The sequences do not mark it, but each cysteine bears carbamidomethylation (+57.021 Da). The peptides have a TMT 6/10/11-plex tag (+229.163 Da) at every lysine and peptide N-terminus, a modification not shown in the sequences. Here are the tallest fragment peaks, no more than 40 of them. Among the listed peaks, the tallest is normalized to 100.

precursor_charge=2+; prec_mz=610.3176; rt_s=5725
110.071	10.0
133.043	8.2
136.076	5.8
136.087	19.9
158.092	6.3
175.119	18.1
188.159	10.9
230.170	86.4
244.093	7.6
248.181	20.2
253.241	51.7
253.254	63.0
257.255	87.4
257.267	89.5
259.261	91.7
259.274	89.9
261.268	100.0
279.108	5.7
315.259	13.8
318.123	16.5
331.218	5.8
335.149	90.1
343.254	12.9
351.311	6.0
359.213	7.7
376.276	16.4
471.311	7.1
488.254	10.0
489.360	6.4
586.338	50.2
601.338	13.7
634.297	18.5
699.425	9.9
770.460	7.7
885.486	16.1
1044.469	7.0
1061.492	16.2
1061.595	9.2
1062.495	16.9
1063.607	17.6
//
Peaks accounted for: y1+ (175.119); y2+ (335.149); y5+ (634.297); b1+ (343.254); b2+ (471.311); b3+ (586.338); b4+ (699.425); b5+ (770.460); b6+ (885.486); y1-NH3+ (158.092); y2-NH3+ (318.123); a1+ (315.259); imm. C(cam) (133.043); tag ion (230.170)
Plausible peptides:
1. LQDLADCR: 99%
Molecular formula: C47[13C]4H87N14[15N]O17S
Theoretical neutral mass: 1218.6230 Da
Explained intensity: 32%
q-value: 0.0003
Stretches of unproven order: none

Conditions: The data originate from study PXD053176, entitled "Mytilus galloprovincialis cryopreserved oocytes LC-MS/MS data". The sample was obtained from Mytilus galloprovincialis. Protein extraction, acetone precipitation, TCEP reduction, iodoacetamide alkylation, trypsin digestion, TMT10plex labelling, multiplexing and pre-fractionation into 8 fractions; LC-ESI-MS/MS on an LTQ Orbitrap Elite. Sample conditions: material: oocytes; multiplexed conditions: seawater control, DMSO 1.5 M, ethylene glycol 1.5 M, each cryoprotectant with flash freezing or monitored slow freezing; fraction: 3. Digested with trypsin. Mass spectrometer used: LTQ Orbitrap Elite.